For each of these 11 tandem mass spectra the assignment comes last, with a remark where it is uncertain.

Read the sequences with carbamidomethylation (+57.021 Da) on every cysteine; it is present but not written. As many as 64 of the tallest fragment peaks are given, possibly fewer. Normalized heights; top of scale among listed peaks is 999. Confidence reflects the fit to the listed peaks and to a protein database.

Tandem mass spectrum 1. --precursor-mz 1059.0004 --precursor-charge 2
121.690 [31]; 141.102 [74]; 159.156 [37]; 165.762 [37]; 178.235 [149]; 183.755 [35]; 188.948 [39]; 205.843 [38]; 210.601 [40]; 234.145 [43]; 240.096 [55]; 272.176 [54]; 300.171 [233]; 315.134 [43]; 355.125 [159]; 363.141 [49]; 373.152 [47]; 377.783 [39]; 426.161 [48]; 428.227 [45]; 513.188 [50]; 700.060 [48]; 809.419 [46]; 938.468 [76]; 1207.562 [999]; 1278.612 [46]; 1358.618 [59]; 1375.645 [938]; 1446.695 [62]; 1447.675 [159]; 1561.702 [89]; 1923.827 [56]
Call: LWQQDAPAPGDENFSLNSK 0.99
Error: +0.0 ppm; From protein: Serrate RNA effector molecule homolog (LOC113496972, A0A7E5VVN6); Organism: Trichoplusia ni
Marked peaks: 234.15: y2, 272.18: a2, 300.17: b2, 428.23: b3, 809.42: y7, 938.47: y8, 1207.56: y11, 1278.61: y12, 1358.62: y13-17, 1375.65: y13, 1446.70: y14, 1561.70: y15

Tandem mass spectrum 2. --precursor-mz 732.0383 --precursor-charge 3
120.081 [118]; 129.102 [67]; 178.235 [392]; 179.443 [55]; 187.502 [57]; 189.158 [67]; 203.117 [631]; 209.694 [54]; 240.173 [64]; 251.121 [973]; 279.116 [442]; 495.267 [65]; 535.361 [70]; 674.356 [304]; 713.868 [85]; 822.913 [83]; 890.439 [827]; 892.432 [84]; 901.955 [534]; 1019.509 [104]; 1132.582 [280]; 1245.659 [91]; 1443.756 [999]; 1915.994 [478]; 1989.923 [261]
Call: FMISASNPTLNKPATAAGGSMK 0.90
Error: +0.4 ppm; From protein: Bestrophin homolog (LOC113508386, A0A7E5X1W5); Organism: Trichoplusia ni
Marked peaks: 120.08: immonium F, 129.10: y1-18, 251.12: a2, 279.12: b2, 713.87: y15-17^2, 822.91: b16^2, 890.44: y10, 901.96: y19^2, 1132.58: y12, 1245.66: y13, 1443.76: y15, 1915.99: y20

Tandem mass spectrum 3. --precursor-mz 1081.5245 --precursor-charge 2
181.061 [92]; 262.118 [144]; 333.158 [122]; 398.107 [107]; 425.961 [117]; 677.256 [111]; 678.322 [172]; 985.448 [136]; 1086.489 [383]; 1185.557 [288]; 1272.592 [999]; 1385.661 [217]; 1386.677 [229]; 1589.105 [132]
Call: FNATTEILSVTSGYCSNAVK 0.90
Error: -0.8 ppm; From protein: U3 small nucleolar RNA-associated protein 18 homolog (LOC113500680, A0A7E5WAX8); Organism: Trichoplusia ni
Marked peaks: 262.12: b2, 333.16: b3, 678.32: y6, 985.45: y9, 1086.49: y10, 1185.56: y11, 1272.59: y12, 1385.66: y13, 1386.68: y13 iso1

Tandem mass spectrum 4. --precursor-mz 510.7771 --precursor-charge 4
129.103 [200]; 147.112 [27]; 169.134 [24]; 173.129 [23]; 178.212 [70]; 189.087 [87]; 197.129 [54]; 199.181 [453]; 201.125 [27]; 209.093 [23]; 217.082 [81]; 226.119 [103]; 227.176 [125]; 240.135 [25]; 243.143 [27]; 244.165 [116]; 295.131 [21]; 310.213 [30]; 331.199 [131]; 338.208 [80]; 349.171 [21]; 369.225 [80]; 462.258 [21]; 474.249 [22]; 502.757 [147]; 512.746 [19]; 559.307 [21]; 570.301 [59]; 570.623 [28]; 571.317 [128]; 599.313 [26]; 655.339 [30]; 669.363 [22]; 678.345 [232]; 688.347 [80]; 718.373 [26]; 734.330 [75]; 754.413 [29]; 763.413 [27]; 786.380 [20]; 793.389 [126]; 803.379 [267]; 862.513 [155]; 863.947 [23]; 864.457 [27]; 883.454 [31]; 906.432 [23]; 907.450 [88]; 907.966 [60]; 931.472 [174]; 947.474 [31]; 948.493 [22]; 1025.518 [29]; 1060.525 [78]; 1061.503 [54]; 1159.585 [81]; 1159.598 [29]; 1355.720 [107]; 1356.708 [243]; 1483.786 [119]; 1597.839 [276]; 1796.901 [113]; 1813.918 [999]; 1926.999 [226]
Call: LLSENKPVVEKDELDSPK 0.99
Error: +0.3 ppm; From protein: GRIP and coiled-coil domain-containing protein 2-like isoform X1 (LOC113492738, A0A7E5VCZ7); Organism: Trichoplusia ni
Marked peaks: 129.10: y1-18, 147.11: y1, 169.13: internal PV-28, 173.13: internal LS-28, 189.09: internal SE-28, 197.13: internal PV, 199.18: a2, 201.13: internal LS, 217.08: internal SE, 227.18: b2, 243.14: internal NK, 244.17: y2, 331.20: y3, 559.31: y5, 678.35: y12^2, 688.35: y6, 803.38: y7, 863.95: y15^2, 907.45: y16^2, 931.47: y8, 1060.53: y9, 1159.59: y10, 1355.72: y12, 1483.79: y13, 1597.84: y14, 1796.90: b16, 1813.92: y16, 1927.00: y17

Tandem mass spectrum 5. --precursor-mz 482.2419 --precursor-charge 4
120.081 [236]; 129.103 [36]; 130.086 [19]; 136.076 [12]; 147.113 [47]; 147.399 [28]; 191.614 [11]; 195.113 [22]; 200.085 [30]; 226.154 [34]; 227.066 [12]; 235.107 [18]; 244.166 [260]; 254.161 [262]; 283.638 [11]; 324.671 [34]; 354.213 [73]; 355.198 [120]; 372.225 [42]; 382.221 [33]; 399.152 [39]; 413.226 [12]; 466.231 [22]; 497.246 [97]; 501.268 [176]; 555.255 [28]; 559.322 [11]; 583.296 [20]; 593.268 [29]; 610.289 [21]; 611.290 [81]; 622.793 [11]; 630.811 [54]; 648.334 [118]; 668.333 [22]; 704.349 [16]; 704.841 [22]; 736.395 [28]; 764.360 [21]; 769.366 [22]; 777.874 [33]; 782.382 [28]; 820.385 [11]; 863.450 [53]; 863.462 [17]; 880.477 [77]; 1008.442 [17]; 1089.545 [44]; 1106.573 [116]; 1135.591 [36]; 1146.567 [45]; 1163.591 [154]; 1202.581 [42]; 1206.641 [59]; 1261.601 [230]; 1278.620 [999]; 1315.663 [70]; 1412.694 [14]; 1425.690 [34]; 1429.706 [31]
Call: RPQDNLRPEGDFEQPK 0.99
Error: -0.3 ppm; From protein: Titin isoform X1 (LOC113495447, A0A7E5VNR1); Organism: Trichoplusia ni
Marked peaks: 120.08: immonium F, 129.10: y1-18, 130.09: y1-17, 147.11: y1, 191.61: b3^2, 226.15: y2-18, 244.17: y2, 254.16: b2, 324.67: y5^2, 354.21: y3-18, 355.20: y3-17, 372.23: y3, 382.22: b3, 399.15: internal PEGD, 497.25: b4, 501.27: y4, 583.30: a5, 611.29: b5, 630.81: b11-18^2, 648.33: y5, 704.35: b12-18^2, 704.84: b12-17^2, 764.36: y13-17^2, 777.87: b13^2, 820.39: y7, 863.45: b7-17, 880.48: b7, 1089.55: b9-17, 1106.57: b9, 1135.59: a10, 1146.57: b10-17, 1163.59: b10, 1202.58: y10, 1261.60: b11-17, 1278.62: b11, 1315.66: y11, 1412.69: y12-17, 1425.69: b12, 1429.71: y12

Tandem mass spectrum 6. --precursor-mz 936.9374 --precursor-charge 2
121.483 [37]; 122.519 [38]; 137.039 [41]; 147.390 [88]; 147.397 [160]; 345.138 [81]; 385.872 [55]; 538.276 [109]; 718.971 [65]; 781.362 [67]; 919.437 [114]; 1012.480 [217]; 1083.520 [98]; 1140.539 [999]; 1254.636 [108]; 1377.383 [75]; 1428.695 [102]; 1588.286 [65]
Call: TNETSSIGASNATTPEHR 0.90
Error: -0.4 ppm
Marked peaks: 345.14: b3, 538.28: y4, 1012.48: y9, 1083.52: y10, 1140.54: y11

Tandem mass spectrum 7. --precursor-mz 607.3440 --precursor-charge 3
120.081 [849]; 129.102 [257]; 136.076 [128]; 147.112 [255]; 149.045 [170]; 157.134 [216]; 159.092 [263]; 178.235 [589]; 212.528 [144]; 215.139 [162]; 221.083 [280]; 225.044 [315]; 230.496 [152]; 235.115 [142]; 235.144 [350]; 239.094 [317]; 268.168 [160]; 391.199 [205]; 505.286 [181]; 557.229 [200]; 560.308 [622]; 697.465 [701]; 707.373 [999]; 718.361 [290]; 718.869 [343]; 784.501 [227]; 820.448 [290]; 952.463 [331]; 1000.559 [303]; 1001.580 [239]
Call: KTGSSVFLTDSPINIIK 0.90
Error: +0.6 ppm; From protein: Carboxylic ester hydrolase (LOC113492795, A0A7E5VDE6); Organism: Trichoplusia ni
Marked peaks: 120.08: immonium F, 129.10: y1-18, 147.11: y1, 215.14: internal LT, 560.31: b6, 697.47: y6, 707.37: b7, 784.50: y7, 820.45: b8, 1000.56: y9

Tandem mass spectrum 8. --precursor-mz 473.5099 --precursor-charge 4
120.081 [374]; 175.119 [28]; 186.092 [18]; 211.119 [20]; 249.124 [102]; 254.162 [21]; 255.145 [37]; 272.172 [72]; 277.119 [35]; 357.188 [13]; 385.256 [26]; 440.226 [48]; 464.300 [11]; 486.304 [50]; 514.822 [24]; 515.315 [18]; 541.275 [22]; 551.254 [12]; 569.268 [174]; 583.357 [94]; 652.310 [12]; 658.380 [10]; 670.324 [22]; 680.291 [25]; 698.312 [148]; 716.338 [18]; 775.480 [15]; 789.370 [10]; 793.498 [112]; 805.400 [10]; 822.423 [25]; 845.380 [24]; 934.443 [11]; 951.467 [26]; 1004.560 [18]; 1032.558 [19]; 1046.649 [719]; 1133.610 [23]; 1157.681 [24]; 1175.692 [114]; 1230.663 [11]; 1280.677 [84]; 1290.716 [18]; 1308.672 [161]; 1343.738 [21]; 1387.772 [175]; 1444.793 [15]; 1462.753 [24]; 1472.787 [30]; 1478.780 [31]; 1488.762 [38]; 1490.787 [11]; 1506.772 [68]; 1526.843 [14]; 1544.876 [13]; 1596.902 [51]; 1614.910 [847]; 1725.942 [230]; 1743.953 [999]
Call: FEARPDEPRPLPTLPR 0.99
Error: -0.4 ppm; From protein: Transcriptional regulator ATRX homolog isoform X1 (LOC113495805, A0A7E5VQI4); Organism: Trichoplusia ni
Marked peaks: 120.08: immonium F, 175.12: y1, 249.12: a2, 254.16: y2-18, 255.15: y2-17, 272.17: y2, 277.12: b2, 357.19: internal EAR, 385.26: y3, 440.23: internal ARPD, 464.30: internal PRPL, 486.30: y4, 514.82: y9-18^2, 515.32: y9-17^2, 583.36: y5, 716.34: b6, 775.48: y7-18, 793.50: y7, 845.38: b7, 1046.65: y9, 1157.68: y10-18, 1175.69: y10, 1280.68: a11, 1290.72: y11, 1308.67: b11, 1387.77: y12, 1478.78: a13, 1488.76: b13-18, 1506.77: b13, 1526.84: y13-17, 1596.90: y14-18, 1614.91: y14, 1725.94: y15-18, 1743.95: y15

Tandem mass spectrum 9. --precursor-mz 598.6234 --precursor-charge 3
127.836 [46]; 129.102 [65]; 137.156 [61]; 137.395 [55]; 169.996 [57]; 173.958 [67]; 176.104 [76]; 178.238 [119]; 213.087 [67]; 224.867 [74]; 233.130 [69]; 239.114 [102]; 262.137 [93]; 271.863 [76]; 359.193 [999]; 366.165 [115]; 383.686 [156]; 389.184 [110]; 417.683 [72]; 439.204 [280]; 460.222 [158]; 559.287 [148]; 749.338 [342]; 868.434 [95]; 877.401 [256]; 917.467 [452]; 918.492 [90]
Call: THSHASQQPYQAVPDK 0.90
Error: -0.5 ppm; From protein: Cyclin-A2-like (LOC113508488, A0A7E5X2D9); Organism: Trichoplusia ni
Marked peaks: 129.10: y1-18, 213.09: internal PD, 239.11: b2, 262.14: y2, 359.19: y3, 366.17: b7-18^2, 389.18: internal QPY, 439.20: b8^2, 460.22: internal PYQA, 559.29: internal PYQAV, 749.34: b7, 877.40: b8, 917.47: y8

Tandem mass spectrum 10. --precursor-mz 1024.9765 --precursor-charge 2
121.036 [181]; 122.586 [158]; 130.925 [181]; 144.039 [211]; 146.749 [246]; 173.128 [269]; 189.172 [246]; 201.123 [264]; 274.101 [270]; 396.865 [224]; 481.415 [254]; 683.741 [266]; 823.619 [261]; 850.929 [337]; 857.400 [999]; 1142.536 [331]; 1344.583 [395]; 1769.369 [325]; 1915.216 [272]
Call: SIVNSGFDSPTSPGTEYYK 0.60
Marked peaks: 173.13: a2, 201.12: b2, 857.40: y7, 1142.54: y10, 1344.58: y12

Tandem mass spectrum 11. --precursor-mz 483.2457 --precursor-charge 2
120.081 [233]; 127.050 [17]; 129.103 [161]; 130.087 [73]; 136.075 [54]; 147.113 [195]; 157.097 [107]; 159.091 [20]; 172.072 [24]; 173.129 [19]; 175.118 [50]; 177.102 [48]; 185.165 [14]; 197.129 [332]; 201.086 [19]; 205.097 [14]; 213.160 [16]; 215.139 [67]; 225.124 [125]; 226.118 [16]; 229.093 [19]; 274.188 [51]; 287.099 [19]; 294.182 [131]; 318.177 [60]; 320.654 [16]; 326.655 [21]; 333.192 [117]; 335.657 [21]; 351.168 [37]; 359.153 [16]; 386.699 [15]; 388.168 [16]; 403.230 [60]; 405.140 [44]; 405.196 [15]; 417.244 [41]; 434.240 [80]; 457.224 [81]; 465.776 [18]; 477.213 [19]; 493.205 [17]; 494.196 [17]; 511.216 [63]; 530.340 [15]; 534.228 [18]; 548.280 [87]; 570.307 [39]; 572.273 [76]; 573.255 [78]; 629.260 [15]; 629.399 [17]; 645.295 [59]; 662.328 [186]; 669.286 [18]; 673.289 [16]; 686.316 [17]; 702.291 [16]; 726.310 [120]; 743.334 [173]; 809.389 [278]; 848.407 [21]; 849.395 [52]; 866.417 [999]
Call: VGFNNTWK 0.99
Error: +0.2 ppm; From protein: Structural maintenance of chromosomes protein (LOC113492451, A0A7E5VBM4); Organism: Trichoplusia ni
Marked peaks: 120.08: immonium F, 129.10: a2, 130.09: y1-17, 147.11: y1, 157.10: b2, 159.09: immonium W, 177.10: internal GF-28, 205.10: internal GF, 229.09: internal NN, 333.19: y2, 405.20: y6^2, 434.24: y3, 477.21: internal FNNT, 548.28: y4, 645.30: y5-17, 662.33: y5, 809.39: y6, 848.41: y7-18, 849.40: y7-17, 866.42: y7

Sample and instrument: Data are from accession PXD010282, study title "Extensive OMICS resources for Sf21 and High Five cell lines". Species in the dataset: Spodoptera frugiperda and Trichoplusia ni. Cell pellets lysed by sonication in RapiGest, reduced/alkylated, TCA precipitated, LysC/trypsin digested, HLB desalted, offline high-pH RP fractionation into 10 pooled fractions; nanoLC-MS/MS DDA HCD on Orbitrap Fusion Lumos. Enzyme: trypsin. Fragment peaks have been charge-reduced to 1+ wherever their charge could be determined.